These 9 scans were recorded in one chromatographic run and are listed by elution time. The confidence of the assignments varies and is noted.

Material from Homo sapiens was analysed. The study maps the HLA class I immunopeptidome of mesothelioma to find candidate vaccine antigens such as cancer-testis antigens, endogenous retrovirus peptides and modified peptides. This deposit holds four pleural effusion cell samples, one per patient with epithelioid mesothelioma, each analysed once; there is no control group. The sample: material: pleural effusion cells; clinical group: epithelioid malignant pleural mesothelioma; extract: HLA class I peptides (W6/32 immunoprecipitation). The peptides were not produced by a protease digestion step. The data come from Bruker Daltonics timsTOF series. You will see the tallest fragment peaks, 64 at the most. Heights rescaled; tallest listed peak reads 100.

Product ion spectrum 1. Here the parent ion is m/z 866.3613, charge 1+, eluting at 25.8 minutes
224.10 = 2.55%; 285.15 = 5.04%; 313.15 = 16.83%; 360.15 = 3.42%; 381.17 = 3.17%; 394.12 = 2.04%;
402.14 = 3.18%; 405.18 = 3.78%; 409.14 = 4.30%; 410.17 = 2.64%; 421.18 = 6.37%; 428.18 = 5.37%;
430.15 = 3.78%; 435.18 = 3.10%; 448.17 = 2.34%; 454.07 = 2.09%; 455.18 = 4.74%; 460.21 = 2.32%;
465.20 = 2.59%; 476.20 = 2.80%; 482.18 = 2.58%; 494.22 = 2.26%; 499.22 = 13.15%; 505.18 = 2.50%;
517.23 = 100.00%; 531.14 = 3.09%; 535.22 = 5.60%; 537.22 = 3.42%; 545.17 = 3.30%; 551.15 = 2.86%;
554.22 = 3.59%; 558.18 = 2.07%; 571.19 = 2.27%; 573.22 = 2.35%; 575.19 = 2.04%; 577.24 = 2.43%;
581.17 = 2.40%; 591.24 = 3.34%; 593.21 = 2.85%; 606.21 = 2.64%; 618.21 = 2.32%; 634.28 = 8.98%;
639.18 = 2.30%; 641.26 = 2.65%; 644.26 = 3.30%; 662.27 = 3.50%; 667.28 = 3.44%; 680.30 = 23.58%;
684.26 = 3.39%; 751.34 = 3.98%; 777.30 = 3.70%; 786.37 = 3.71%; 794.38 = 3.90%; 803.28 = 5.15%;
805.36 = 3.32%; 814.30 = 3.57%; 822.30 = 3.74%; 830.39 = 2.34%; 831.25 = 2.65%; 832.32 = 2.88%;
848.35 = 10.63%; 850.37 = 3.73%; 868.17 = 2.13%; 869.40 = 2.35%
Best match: DAYPSGAW
Estimated confidence: high
Explained peaks: 517.23 -> y(5) | 680.30 -> y(6) | 751.34 -> y(7) | 591.24 -> b(6) | 848.35 -> p-H2O | 313.15 -> int. PSGA | 405.18 -> int. YPSG

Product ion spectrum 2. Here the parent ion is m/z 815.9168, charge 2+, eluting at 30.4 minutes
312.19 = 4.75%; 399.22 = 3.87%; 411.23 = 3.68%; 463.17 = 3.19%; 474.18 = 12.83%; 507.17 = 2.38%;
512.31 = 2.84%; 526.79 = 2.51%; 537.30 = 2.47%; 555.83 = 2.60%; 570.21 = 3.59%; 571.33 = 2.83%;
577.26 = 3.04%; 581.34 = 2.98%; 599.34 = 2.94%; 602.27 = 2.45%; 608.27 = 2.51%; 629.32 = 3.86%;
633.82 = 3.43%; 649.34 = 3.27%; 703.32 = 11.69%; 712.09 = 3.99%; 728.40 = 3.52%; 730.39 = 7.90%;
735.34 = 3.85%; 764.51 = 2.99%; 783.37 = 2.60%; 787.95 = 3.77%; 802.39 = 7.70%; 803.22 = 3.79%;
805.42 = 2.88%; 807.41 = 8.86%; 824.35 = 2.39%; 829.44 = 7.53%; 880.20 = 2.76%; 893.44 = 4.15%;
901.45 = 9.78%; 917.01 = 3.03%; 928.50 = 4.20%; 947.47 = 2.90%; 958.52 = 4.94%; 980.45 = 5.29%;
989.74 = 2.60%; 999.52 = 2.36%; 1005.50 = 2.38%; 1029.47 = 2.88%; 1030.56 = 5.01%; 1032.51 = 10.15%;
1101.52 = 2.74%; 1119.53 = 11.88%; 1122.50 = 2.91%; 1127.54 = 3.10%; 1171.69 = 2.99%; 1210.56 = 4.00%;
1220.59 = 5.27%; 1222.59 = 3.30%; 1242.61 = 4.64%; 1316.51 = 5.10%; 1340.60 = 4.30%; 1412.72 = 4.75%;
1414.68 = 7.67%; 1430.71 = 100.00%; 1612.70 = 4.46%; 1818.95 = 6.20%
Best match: VTPLTSMVVTKPDDQ
Estimated confidence: moderate
Runners-up: VTPLTSMVVTKPEDN - very low
Explained peaks (best match): 474.18 -> y(4) | 602.27 -> y(5) | 703.32 -> y(6) | 802.39 -> y(7) | 901.45 -> y(8) | 1032.51 -> y(9) | 1119.53 -> y(10) | 1220.59 -> y(11) | 1430.71 -> y(13) | 512.31 -> b(5) | 599.34 -> b(6) | 730.39 -> b(7) | 829.44 -> b(8) | 928.50 -> b(9) | 1101.52 -> y(10)-H2O | 1412.72 -> y(13)-H2O | 581.34 -> b(6)-H2O | 807.41 -> p-NH3^2 | 312.19 -> int. TPL | 399.22 -> int. PLTS | 629.32 -> int. PLTSMV

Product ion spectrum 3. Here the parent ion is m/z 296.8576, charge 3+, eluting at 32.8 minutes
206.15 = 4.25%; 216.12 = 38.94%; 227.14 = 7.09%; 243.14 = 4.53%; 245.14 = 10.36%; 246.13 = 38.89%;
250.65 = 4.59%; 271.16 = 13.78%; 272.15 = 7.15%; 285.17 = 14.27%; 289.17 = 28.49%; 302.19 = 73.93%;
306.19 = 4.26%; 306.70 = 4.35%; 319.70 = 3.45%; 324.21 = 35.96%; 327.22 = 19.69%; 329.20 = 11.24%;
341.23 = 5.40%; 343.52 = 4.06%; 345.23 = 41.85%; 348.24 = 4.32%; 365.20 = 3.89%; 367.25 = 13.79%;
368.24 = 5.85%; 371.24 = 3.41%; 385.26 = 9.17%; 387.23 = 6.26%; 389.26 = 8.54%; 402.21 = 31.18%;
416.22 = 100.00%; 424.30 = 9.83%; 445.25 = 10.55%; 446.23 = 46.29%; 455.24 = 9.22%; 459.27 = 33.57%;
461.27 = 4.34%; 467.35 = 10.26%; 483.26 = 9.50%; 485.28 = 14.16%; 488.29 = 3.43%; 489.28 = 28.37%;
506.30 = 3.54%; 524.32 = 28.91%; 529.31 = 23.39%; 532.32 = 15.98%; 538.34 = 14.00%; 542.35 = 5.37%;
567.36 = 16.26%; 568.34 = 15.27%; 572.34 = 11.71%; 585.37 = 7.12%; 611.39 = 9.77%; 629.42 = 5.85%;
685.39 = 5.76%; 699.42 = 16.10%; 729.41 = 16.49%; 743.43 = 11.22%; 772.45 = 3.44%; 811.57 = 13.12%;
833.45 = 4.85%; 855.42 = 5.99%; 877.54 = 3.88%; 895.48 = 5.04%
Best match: not identified

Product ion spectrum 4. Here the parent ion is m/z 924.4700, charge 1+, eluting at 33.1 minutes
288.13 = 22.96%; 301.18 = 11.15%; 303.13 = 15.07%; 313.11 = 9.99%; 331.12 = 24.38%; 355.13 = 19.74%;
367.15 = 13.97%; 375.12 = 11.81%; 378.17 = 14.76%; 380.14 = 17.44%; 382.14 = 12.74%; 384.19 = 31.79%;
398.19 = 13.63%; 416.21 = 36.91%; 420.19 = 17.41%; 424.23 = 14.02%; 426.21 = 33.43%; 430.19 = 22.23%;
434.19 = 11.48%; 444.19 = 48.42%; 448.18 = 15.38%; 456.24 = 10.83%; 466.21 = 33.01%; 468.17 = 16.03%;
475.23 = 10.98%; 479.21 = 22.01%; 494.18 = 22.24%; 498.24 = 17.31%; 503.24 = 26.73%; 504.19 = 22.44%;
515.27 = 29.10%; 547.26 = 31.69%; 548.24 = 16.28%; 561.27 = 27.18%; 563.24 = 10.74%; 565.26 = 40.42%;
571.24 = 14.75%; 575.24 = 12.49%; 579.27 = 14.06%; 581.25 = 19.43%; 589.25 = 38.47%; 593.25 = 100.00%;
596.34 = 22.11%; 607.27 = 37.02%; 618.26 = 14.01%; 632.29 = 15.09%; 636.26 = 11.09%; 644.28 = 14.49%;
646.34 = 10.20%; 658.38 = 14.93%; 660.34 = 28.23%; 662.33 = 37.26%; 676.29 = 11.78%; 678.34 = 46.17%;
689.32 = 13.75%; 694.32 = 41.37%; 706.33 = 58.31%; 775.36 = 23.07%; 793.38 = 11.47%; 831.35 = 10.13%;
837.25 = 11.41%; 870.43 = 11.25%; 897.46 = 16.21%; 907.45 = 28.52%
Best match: VYDTGGLSI
Estimated confidence: high
Explained peaks: 662.33 -> y(7) | 378.17 -> b(3) | 479.21 -> b(4) | 593.25 -> b(6) | 706.33 -> b(7) | 793.38 -> b(8) | 575.24 -> b(6)-H2O | 775.36 -> b(8)-H2O | 565.26 -> a(6) | 678.34 -> a(7) | 907.45 -> p-NH3 | 331.12 -> int. DTGG

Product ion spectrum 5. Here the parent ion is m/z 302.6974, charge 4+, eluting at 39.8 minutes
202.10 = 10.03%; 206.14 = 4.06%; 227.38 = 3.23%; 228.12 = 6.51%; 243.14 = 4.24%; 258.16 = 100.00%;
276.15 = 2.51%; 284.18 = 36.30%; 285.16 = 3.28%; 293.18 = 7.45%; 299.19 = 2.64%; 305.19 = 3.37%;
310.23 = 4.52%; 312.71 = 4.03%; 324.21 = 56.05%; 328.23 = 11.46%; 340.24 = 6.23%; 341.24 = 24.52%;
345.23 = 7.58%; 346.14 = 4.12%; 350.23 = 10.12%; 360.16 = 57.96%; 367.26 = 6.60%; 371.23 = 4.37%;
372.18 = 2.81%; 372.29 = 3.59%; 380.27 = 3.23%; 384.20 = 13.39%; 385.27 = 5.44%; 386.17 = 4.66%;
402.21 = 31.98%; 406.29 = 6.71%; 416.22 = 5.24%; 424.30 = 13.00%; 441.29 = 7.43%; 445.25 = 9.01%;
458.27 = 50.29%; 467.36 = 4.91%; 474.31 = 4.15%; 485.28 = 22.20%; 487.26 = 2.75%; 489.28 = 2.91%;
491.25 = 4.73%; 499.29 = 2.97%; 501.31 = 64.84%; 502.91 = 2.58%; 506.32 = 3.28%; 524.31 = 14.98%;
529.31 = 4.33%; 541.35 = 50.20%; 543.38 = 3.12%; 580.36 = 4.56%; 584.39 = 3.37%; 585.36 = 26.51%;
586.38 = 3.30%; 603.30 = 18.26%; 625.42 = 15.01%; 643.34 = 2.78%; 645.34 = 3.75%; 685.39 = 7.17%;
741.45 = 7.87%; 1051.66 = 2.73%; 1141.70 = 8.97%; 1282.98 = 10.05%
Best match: no confident match

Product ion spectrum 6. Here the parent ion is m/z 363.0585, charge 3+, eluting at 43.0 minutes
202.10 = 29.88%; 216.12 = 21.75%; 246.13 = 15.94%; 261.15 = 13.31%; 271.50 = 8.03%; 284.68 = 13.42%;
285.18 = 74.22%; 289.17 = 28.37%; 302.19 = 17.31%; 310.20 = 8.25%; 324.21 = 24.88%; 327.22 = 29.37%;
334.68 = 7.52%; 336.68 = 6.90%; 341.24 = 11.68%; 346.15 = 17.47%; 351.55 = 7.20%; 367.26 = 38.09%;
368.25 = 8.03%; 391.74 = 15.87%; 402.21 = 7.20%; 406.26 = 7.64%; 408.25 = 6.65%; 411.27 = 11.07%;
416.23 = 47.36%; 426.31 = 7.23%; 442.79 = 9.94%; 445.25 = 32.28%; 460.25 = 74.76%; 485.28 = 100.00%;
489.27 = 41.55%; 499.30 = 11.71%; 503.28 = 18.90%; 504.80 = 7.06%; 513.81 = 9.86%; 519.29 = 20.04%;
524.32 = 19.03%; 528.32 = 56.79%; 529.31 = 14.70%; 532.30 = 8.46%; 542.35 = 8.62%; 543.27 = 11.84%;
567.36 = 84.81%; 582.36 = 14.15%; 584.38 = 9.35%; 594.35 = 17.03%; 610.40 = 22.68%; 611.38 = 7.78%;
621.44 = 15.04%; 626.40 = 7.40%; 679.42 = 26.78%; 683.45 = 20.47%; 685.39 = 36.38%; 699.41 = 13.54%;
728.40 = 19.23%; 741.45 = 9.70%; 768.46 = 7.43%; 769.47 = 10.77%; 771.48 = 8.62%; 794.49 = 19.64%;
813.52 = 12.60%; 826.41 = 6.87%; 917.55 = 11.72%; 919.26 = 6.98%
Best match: no reliable match

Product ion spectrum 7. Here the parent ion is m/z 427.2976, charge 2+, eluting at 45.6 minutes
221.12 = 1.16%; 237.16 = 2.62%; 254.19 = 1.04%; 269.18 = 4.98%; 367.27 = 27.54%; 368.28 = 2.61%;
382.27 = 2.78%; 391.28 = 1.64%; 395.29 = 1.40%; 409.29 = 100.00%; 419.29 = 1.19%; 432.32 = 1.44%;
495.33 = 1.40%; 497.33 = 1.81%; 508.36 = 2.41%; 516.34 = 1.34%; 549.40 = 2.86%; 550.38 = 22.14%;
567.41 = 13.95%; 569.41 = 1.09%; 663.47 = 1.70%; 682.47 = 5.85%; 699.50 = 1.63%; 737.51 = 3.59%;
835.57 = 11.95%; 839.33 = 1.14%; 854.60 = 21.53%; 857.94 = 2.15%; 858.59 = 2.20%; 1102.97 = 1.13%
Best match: not identified

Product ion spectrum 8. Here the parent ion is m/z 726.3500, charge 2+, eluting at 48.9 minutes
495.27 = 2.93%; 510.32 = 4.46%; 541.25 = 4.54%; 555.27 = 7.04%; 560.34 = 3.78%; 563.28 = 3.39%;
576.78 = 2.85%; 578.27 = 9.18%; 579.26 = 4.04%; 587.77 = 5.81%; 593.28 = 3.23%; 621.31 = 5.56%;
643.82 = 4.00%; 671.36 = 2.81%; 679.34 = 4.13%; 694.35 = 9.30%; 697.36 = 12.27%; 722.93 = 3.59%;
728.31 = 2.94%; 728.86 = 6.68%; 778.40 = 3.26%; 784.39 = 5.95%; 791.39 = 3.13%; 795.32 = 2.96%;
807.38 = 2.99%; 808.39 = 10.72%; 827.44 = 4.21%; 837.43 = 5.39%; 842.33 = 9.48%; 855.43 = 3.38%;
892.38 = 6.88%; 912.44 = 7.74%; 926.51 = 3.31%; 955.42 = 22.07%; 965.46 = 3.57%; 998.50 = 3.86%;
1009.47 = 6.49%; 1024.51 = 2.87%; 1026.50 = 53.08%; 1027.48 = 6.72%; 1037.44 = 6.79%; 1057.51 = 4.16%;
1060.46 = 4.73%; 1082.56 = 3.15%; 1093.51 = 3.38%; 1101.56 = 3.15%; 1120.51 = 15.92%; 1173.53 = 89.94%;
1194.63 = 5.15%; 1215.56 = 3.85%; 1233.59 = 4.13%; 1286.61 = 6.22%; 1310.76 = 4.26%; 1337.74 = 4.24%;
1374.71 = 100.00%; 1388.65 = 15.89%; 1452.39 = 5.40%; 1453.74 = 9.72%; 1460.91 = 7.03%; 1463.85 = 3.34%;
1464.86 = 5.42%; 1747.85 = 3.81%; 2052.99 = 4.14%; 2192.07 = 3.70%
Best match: AFIDLHSAGNM(ox)LF
Estimated confidence: very high
Explained peaks: 892.38 -> y(8) | 1120.51 -> y(10) | 1233.59 -> y(11) | 697.36 -> b(6) | 784.39 -> b(7) | 855.43 -> b(8) | 912.44 -> b(9) | 1026.50 -> b(10) | 1173.53 -> b(11) | 1286.61 -> b(12) | 643.82 -> b(12)^2 | 1215.56 -> y(11)-H2O | 679.34 -> b(6)-H2O | 837.43 -> b(8)-H2O | 1009.47 -> b(10)-NH3 | 578.27 -> b(11)-H2O^2 | 827.44 -> a(8) | 998.50 -> a(10) | 694.35 -> p-CH4SO^2

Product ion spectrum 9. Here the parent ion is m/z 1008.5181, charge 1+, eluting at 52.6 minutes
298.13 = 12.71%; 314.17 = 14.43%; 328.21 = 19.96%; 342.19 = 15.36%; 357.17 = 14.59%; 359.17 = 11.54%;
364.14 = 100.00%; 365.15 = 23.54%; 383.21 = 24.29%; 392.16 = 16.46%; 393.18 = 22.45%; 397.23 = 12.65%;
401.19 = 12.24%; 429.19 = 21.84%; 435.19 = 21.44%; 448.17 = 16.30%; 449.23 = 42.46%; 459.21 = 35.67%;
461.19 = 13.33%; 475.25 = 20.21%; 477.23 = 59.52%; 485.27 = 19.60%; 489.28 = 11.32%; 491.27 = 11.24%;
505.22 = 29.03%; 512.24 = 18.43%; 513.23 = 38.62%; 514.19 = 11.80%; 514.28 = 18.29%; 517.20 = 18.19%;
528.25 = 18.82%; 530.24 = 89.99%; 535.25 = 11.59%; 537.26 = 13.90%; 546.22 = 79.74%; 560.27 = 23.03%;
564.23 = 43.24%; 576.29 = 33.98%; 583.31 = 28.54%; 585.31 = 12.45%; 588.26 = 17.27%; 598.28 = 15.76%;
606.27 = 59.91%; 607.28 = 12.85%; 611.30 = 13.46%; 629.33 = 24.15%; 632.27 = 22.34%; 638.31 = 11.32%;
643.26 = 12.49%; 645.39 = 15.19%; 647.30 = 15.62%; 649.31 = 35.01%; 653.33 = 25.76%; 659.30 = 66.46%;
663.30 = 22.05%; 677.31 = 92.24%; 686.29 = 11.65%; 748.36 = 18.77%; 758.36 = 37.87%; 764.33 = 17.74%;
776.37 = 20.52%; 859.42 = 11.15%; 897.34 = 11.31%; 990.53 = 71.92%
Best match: TFDIEAVTL
Estimated confidence: high
Explained peaks: 364.14 -> b(3) | 477.23 -> b(4) | 606.27 -> b(5) | 677.31 -> b(6) | 776.37 -> b(7) | 514.28 -> y(5)-H2O | 459.21 -> b(4)-H2O | 588.26 -> b(5)-H2O | 659.30 -> b(6)-H2O | 758.36 -> b(7)-H2O | 859.42 -> b(8)-H2O | 449.23 -> a(4) | 649.31 -> a(6) | 314.17 -> int. IEA | 401.19 -> int. EAVT | 429.19 -> int. DIEA | 505.22 -> int. FDIE | 365.15 -> b(3)+i | 607.28 -> b(5)+i